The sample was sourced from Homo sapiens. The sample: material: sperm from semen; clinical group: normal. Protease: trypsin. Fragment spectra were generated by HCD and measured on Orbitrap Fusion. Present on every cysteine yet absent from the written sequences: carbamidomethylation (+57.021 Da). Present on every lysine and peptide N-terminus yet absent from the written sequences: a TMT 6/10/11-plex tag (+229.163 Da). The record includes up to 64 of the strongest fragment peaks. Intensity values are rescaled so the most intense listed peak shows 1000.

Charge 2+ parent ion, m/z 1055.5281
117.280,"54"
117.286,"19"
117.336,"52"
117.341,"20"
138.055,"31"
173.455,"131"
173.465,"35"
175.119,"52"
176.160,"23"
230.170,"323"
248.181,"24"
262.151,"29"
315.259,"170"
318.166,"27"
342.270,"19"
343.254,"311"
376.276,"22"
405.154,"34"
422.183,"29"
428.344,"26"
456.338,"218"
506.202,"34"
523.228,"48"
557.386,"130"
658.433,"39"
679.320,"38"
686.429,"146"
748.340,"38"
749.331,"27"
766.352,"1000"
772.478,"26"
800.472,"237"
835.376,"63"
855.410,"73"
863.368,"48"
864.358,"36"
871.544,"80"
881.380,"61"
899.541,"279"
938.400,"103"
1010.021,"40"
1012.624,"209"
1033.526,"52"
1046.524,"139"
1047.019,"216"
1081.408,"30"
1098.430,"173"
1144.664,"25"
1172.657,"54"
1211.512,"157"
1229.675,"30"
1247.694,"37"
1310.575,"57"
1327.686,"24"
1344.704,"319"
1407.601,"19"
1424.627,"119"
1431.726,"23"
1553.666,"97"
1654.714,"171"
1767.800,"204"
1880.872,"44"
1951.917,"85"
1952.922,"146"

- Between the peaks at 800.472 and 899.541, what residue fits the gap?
  It works out to 99.069, which fits valine (V) (residue mass 99.068).

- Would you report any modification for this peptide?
  Yep: deamidation on N10.

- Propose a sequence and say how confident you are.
  1. ILTENVICGN[Deamidated]SGVTCSR	99%

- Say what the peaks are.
  175.119 y1, 262.151 y2, 422.183 y3, 523.228 y4, 679.320 y6, 766.352 y7, 881.380 y8, 938.400 y9, 1098.430 y10, 1211.512 y11, 1310.575 y12, 1424.627 y13, 1553.666 y14, 1654.714 y15, 1767.800 y16, 343.254 b1, 456.338 b2, 557.386 b3, 686.429 b4, 800.472 b5, 899.541 b6, 1012.624 b7, 1172.657 b8, 1229.675 b9, 1344.704 b10, 1431.726 b11, 405.154 y3-17, 506.202 y4-17, 748.340 y7-18, 749.331 y7-17, 863.368 y8-18, 864.358 y8-17, 1081.408 y10-17, 1407.601 y13-17, 1327.686 b10-17, 315.259 a1, 428.344 a2, 658.433 a4, 772.478 a5, 871.544 a6, 1144.664 a8, 1046.524 precursor-18(2+), 1047.019 precursor-17(2+), 230.170 intact tag

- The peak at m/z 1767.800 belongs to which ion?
  At m/z 1767.800 the ion is y16, which denotes the last 16 residues (LTENVICGNSGVTCSR), charge 1+.

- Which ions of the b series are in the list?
  b1, b2, b3, b4, b5, b6, b7, b8, b9, b10 and b11.

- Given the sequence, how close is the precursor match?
  Theoretical m/z = 1055.5271, thus error = +0.9 ppm.

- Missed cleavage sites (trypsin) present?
  The peptide contains none.